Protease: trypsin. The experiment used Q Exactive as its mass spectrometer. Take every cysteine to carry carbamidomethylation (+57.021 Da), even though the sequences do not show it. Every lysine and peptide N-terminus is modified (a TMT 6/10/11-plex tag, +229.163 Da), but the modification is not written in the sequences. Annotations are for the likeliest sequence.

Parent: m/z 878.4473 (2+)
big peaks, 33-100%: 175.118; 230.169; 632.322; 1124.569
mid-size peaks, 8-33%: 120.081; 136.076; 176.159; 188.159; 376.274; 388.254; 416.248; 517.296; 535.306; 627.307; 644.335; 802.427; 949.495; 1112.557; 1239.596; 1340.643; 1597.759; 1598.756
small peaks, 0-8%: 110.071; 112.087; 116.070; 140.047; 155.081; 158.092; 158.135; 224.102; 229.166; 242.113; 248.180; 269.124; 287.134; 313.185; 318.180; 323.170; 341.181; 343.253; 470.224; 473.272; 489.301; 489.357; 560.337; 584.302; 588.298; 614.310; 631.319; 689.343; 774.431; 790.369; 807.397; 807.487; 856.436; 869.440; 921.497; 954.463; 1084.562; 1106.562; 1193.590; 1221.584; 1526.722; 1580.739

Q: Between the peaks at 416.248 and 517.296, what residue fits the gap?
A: For a gap of 101.048, the match is threonine (T), with residue mass 101.048.

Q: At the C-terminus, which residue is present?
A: R, that is, arginine.

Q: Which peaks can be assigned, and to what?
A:
y1 175.118
y6 644.335
y7 807.397
y8 954.463
y10 1124.569
y11 1239.596
y12 1340.643
b1 416.248
b2 517.296
b3 632.322
b4 689.343
b5 802.427
b6 949.495
b7 1112.557
y1-NH3 158.092
y2-NH3 287.134
y6-NH3 627.307
y7-NH3 790.369
y10-H2O 1106.562
y11-H2O 1221.584
b3-H2O 614.310
a1 388.254
a2 489.301
a5 774.431
a6 921.497
a7 1084.562
precursor-H2O++ 869.440
int PG 155.081
int PGS-H2O 224.102
int PGS 242.113
int GLF 318.180
int PGSV 341.181
int PGSVE 470.224
Imm-R-NH3 112.087
Imm-F 120.081
Imm-Y 136.076
cleaved tag 230.169

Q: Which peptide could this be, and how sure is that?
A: WTN(+0.98)GLFYPGSVER (prob. 0.99)

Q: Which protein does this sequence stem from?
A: Tudor domain-containing protein (NEMVEDRAFT_v1g248415, A7T0X8), residues 420 to 432.

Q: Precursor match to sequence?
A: A theoretical m/z of 878.4488 puts the error at -1.7 ppm.

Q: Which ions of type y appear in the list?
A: y1, y6, y7, y8, y10, y11 and y12.